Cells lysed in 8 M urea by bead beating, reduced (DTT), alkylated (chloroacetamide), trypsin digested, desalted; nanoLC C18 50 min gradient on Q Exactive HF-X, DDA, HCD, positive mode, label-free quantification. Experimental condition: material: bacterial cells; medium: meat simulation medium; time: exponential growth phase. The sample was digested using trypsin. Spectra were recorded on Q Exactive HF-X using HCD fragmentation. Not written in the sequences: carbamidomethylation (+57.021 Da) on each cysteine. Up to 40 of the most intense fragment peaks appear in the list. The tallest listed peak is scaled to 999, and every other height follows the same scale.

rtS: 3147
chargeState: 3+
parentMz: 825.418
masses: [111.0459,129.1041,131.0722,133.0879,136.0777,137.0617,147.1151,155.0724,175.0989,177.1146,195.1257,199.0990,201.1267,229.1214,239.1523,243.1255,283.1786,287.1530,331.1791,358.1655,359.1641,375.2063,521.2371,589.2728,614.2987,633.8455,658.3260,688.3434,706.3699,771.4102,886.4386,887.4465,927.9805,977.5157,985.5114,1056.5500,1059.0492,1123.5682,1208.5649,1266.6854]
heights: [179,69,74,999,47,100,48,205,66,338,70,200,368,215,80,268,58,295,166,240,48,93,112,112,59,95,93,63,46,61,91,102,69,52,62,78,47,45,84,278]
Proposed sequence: DIEYVMDDKVPLAVDIHGDTTK - 99%
Mods: none | Matched intensity: 39% | Neutral mass: 2473.232 Da
Peak assignments: 147.12 y(1)+ | 658.33 y(6)+ | 771.41 y(7)+ | 886.44 y(8)+ | 985.51 y(9)+ | 1056.55 y(10)+ | 1266.69 y(12)+ | 633.85 y(12)++ | 927.98 y(17)++ | 977.52 y(18)++ | 1059.05 y(19)++ | 706.37 y(19)+++ | 1123.57 y(20)++ | 229.12 b(2)+ | 358.17 b(3)+ | 1208.56 b(10)+ | 129.10 y(1)-H2O+ | 201.13 a(2)+ | 359.16 int. DDK | 136.08 imm(Y) | 887.45 y(8)+ isotope